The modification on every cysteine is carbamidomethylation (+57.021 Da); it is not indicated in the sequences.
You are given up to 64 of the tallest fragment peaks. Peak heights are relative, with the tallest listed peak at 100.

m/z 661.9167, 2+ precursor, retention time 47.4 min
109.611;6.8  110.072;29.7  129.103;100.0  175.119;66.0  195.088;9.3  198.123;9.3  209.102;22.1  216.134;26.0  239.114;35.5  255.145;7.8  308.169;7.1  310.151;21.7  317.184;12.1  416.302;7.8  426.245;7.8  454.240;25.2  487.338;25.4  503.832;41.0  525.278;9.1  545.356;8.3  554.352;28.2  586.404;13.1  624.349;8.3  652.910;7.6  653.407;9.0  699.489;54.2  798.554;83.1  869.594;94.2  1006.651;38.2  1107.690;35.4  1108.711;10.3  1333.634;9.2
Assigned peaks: 175.119 -> y1, 416.302 -> y3, 487.338 -> y4, 586.404 -> y5, 699.489 -> y6, 798.554 -> y7, 869.594 -> y8, 1006.651 -> y9, 503.832 -> y9^2, 1107.690 -> y10, 554.352 -> y10^2, 216.134 -> b2, 317.184 -> b3, 454.240 -> b4, 525.278 -> b5, 624.349 -> b6, 545.356 -> y10-18^2, 198.123 -> b2-18, 426.245 -> a4, 652.910 -> precursor-18^2, 653.407 -> precursor-17^2, 209.102 -> int HA, 239.114 -> int TH, 308.169 -> int HAV, 310.151 -> int THA, 110.072 -> imm(H)
Top hit: SKTHAVLVALKR, probability 0.99
Modified residues: none; Calculated monoisotopic mass: 1321.8194 Da; Share of listed intensity explained: 83%; Cleavages seen: 9 of 11; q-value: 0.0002; Source protein: Proteasome subunit alpha type-1 (PSMA1, P25786); Species: Homo sapiens; Neutral mass: 1321.819 Da; Order not fixed by the main ion series: S1-K2, L10-K11

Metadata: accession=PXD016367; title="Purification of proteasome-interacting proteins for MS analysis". The sample is from Homo sapiens. Sample conditions: strain: HCT116; material: cells; genotype: PSMD6-EGFP-3xFLAG knock-in (homozygous); treatment: formaldehyde cross-linking 0.2%; extract: anti-FLAG pull-down, FLAG peptide elution. The protein sample was treated with trypsin for digestion. Acquisition details: instrument Q Exactive, fragmentation HCD.